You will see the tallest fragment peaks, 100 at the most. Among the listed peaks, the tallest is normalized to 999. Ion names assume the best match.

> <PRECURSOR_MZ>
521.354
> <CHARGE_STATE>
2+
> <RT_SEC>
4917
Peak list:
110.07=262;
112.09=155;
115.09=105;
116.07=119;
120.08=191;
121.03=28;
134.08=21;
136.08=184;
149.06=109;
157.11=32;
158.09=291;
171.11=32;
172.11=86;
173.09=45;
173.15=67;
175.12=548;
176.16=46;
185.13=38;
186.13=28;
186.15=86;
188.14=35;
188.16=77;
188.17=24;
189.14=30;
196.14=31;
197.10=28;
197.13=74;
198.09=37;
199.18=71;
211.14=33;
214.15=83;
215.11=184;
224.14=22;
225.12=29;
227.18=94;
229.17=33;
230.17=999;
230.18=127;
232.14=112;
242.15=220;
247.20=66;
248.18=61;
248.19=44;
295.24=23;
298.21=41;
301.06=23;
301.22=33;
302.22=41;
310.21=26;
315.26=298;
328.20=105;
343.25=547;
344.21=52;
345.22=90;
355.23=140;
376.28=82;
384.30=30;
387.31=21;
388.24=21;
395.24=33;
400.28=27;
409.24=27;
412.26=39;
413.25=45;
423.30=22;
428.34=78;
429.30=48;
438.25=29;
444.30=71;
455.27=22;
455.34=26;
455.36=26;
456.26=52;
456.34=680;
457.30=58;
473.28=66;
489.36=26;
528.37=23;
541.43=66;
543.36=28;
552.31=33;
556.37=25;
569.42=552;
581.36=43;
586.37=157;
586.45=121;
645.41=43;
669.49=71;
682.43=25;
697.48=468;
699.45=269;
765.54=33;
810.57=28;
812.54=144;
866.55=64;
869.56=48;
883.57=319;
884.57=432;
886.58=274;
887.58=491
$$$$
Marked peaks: 175.12 (y1 +R); 232.14 (y2 +G); 345.22 (y3 +I); 473.28 (y4 +Q); 586.37 (y5 +L); 699.45 (y6 +I); 343.25 (b1 +(tmt)-L); 456.34 (b2 +I); 569.42 (b3 +L); 697.48 (b4 +Q); 810.57 (b5 +I); 157.11 (y1-18); 158.09 (y1-17); 215.11 (y2-17); 328.20 (y3-17); 455.27 (y4-18); 456.26 (y4-17); 682.43 (y6-17); 315.26 (a1); 428.34 (a2); 541.43 (a3); 669.49 (a4); 355.23 (internal-ILQ); 412.26 (internal-LQIG); 112.09 (imm(R-17)); 230.17 (whole tag)
Sequences that fit: {"(tmt)-LILQIGR": "secure, 99%"}
Modifications: a TMT 6/10/11-plex tag on the N-terminus
Molecular formula: C45[13C]4H89N12[15N]O11
Intensity explained: 52%
Bonds covered: 6 of 6
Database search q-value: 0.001
Order not shown by the fragments: none

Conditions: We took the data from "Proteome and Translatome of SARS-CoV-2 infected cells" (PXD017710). organism=Homo sapiens. Recorded for this sample: run type: fraction series; material: cells; fraction: 8. Enzyme used for proteolysis: trypsin. Acquisition: HCD on Q Exactive HF.